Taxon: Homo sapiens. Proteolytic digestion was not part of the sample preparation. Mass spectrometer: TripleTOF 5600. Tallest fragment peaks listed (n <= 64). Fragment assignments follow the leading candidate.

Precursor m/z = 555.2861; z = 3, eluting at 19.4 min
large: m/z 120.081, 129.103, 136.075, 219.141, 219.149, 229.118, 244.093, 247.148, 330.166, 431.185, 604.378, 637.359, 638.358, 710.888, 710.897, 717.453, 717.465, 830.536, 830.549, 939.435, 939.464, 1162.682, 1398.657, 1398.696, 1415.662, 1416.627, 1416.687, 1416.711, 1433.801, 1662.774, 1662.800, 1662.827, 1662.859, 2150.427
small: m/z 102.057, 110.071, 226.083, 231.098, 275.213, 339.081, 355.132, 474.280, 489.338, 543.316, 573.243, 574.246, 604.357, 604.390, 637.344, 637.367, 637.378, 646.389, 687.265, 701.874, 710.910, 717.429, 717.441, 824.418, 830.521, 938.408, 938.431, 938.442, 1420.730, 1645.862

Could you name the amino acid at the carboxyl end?
K (lysine).

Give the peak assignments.
imm(F) = 120.081 | y1-H2O = 129.103 | y6 = 717.453 | b2 = 244.093 | y7 = 830.536 | y12++ = 710.888 | LDT internal = 330.166 | y11-H2O++ = 637.359 | y10 = 1162.682 | b6 = 687.265 | b2-H2O = 226.083 | y4 = 489.338 | y2 = 275.213 | y5 = 604.357 | y12-H2O++ = 701.874

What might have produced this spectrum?
NEEENAFILDTLKK
Estimated probability: 99%
Not ruled out: none found

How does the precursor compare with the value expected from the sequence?
That is an error of -6.0 ppm, since the calculated m/z is 555.2894.

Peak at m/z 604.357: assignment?
m/z 604.357 is labelled y5, which refers to the last 5 residues (DTLKK), charge 1+.

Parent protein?
CD302 antigen (CD302, Q8IX05), residues 68 to 81.